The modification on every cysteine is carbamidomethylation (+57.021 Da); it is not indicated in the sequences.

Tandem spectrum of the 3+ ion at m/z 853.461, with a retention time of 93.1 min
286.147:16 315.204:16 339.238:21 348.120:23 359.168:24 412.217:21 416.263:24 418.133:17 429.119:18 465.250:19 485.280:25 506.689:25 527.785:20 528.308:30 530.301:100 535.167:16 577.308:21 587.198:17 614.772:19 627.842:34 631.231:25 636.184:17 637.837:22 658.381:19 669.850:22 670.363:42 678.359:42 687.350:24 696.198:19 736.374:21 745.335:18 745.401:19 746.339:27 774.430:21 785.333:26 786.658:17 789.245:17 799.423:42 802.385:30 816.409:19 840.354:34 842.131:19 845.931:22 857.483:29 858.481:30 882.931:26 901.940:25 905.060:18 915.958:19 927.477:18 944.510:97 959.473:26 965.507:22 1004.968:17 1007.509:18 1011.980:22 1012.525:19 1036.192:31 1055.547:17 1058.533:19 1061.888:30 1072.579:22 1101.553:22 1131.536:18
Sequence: ADDDSKLVLTITTLQSEVVNLQR [probable, 90%]
Molecular formula: C109H188N30O40
Calculated monoisotopic mass: 2557.3599 Da
Bonds covered: 10 of 22
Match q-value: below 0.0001
Stretches of unproven order: A1-L7, V8-T10, I11-T13, L21-R23
Explained peaks: 286.147 y2-NH3, 416.263 y3, 527.785 y9-H2O²⁺, 530.301 y4, 577.308 b11-H2O²⁺, 627.842 b12-H2O²⁺, 678.359 b13-H2O²⁺, 687.350 b13²⁺, 745.335 b7, 799.423 b15-NH3²⁺, 857.483 y7, 858.481 y7 isotope, 915.958 b17²⁺, 927.477 y8-NH3, 944.510 y8, 965.507 b18²⁺, 1055.547 y9-NH3, 1058.533 b10, 1072.579 y9

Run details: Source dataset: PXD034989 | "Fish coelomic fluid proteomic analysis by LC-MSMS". The peptides result from digestion with trypsin. The spectra were recorded on timsTOF Pro.